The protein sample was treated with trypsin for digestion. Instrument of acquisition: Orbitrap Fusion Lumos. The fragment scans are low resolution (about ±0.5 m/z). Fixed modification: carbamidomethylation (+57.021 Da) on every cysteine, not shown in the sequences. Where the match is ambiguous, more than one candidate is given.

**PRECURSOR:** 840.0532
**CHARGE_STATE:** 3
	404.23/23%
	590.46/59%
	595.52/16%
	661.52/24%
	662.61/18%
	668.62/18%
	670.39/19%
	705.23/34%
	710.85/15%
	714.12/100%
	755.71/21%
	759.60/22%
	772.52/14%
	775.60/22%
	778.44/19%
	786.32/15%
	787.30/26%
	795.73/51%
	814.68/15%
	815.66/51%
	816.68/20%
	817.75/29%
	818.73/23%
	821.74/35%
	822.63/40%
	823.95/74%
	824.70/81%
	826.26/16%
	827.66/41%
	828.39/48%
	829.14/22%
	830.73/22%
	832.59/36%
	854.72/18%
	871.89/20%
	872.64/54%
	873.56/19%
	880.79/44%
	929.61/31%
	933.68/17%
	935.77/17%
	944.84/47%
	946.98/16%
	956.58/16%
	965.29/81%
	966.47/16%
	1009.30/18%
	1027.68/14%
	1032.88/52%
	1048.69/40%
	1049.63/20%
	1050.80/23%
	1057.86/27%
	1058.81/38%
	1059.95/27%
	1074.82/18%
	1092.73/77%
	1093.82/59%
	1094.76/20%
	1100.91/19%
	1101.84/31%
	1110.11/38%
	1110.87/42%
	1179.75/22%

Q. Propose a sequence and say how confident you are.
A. DALTTEQLGYSYQDTGNAWASAR 0.99

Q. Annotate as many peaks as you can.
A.
* 714.12 = y13++
* 965.29 = b18++
* 1092.73 = b10
* 823.95 = y15++
* 590.46 = y5
* 872.64 = b8 or b16++
* 795.73 = y14++
* 944.84 = y17++
* 880.79 = y16++
* 1048.69 = y10
* 1110.11 = y20++
* 832.59 = y8
* 929.61 = b9 or b17++
* 661.52 = y6
* 1050.80 = y19-H2O++
* 775.60 = y7
* 1179.75 = b11
* 759.60 = b7
* 1049.63 = y10 isotope
* 670.39 = y12++
* 1009.30 = y18++
* 935.77 = y17-H2O++
* 933.68 = y9

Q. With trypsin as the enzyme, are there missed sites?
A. There are none.

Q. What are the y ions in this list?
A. y5, y6, y7, y8, y9, y10, y12, y13, y14, y15, y16, y17, y18 and y20.

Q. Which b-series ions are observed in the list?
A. b7, b10, b11 and b18.

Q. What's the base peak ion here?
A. Ion: y13++. m/z: 714.12. Corresponds to the last 13 residues (SYQDTGNAWASAR), charge 2+.